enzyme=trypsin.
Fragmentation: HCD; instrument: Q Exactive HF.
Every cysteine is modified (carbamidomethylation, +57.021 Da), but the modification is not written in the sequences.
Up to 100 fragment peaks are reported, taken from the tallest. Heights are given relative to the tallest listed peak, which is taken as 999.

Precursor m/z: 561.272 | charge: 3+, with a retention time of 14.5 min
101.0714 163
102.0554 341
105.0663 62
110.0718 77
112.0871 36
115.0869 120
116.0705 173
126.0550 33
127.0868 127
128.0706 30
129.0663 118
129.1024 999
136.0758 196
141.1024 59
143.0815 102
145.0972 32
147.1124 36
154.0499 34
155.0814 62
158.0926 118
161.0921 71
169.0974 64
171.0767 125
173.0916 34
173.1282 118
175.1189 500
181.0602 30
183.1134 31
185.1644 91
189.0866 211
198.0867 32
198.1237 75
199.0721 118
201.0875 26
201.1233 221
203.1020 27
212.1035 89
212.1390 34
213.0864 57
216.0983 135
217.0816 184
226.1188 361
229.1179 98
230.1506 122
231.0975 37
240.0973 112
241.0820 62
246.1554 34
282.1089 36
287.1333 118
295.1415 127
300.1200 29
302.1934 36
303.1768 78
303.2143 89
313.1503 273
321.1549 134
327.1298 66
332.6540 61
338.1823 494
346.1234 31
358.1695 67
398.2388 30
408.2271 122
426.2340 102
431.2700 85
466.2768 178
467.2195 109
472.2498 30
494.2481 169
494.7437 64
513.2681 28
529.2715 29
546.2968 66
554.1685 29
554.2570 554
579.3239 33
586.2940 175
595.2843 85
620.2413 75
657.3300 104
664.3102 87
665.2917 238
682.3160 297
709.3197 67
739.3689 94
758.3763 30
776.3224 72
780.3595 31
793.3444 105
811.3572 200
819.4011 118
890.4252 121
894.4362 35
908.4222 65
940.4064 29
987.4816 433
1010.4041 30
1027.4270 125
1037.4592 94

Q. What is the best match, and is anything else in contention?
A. {"TKPQSISEEQSEYR": "high"}

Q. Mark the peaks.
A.
mz,ion
554.2570,y4
175.1189,y1
338.1823,y2
102.0554,imm. E
682.3160,y5
313.1503,internal-PQS
665.2917,y5-NH3
811.3572,y6
136.0758,imm. Y
101.0714,imm. Q
321.1549,y2-NH3
295.1415,internal-PQS-H2O
1027.4270,y8
230.1506,b2
158.0926,y1-NH3
793.3444,y6-H2O
426.2340,internal-PQSI
664.3102,y5-H2O
332.6540,y5-H2O 2+
112.0871,imm. R-NH3
212.1390,b2-H2O
346.1234,internal-SEE
1010.4041,y8-NH3
940.4064,y7
513.2681,internal-PQSIS

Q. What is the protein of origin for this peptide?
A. Tic22-like protein (PTTT1_LOCUS9212, A0A8J9T7E1), residues 106 to 119.

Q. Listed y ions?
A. y1, y2, y4, y5, y6, y7 and y8.

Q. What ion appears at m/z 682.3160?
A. The peak at m/z 682.3160 belongs to y5, i.e. the last 5 residues (QSEYR), charge 1+.